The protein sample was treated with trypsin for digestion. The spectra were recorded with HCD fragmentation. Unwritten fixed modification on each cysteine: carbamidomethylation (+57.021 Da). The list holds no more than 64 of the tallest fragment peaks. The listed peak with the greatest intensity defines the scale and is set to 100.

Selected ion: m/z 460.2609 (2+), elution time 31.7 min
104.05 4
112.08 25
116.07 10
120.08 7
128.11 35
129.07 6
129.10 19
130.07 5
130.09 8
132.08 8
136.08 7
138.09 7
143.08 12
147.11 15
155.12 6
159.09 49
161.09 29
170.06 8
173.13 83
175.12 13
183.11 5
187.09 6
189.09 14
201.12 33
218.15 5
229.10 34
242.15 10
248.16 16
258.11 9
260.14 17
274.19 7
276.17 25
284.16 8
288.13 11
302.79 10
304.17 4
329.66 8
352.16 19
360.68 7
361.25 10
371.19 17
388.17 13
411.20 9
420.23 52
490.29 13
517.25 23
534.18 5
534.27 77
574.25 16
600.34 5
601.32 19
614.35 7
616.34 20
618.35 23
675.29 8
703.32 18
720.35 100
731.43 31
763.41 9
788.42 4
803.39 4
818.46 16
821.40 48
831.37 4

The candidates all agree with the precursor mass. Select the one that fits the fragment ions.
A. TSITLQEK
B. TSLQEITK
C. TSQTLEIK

B (TSLQEITK).

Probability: 99%
Explained peaks:
y1-18: 129.10
y1-17: 130.09
y1: 147.11
a2: 161.09
b2: 189.09
y2: 248.16
b3-18: 284.16
y3: 361.25
y4: 490.29
y5-18: 600.34
y5-17: 601.32
y5: 618.35
y6: 731.43
y7: 818.46